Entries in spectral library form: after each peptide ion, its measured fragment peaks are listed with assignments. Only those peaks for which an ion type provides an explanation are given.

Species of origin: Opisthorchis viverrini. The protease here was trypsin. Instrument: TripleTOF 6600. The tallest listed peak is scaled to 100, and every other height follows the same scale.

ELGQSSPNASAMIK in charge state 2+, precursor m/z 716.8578
```
mz[1432.713]=62 (p)
mz[1190.597]=31 (y12)
mz[1173.566]=41 (y12-NH3)
mz[1155.531]=13 (b12-H2O)
mz[1005.509]=100 (y10)
mz[918.468]=27 (y9)
mz[831.444]=80 (y8)
mz[602.276]=14 (b6)
mz[595.797]=24 (y12²⁺)
mz[585.257]=14 (b6-NH3)
mz[462.282]=14 (y4)
mz[428.223]=22 (b4)
mz[391.241]=14 (y3)
mz[299.174]=45 (LGQ internal)
mz[260.195]=21 (y2)
mz[243.133]=44 (b2)
mz[225.127]=27 (b2-H2O)
mz[215.140]=55 (a2)
mz[147.115]=10 (y1)
```
Certainty: 99%

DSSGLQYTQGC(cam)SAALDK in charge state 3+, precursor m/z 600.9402
```
mz[1213.549]=18 (y11)
mz[949.438]=57 (y9)
mz[932.429]=34 (y9-NH3)
mz[931.432]=24 (y9-H2O)
mz[834.380]=16 (y16-H2O²⁺)
mz[821.392]=100 (y8)
mz[764.368]=25 (y7)
mz[751.317]=33 (b7)
mz[733.318]=17 (b7-H2O)
mz[604.335]=15 (y6)
mz[588.269]=23 (b6)
mz[570.248]=21 (b6-H2O)
mz[525.754]=16 (y10²⁺)
mz[517.298]=33 (y5)
mz[460.202]=27 (b5)
mz[442.190]=15 (b5-H2O)
mz[375.217]=16 (y3)
mz[347.114]=15 (b4)
mz[262.140]=22 (y2)
mz[203.066]=31 (b2)
mz[175.070]=27 (a2)
mz[136.076]=37 (Y immonium)
mz[101.071]=16 (Q immonium)
```
Certainty: 99%

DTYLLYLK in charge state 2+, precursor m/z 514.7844
```
mz[812.493]=100 (y6)
mz[769.381]=8 (b6)
mz[649.429]=73 (y5)
mz[632.396]=6 (y5-NH3)
mz[536.340]=42 (y4)
mz[505.784]=11 (p-H2O²⁺)
mz[423.266]=22 (y3)
mz[380.140]=9 (b3)
mz[362.137]=25 (b3-H2O)
mz[227.174]=9 (LL internal)
```
Certainty: 99%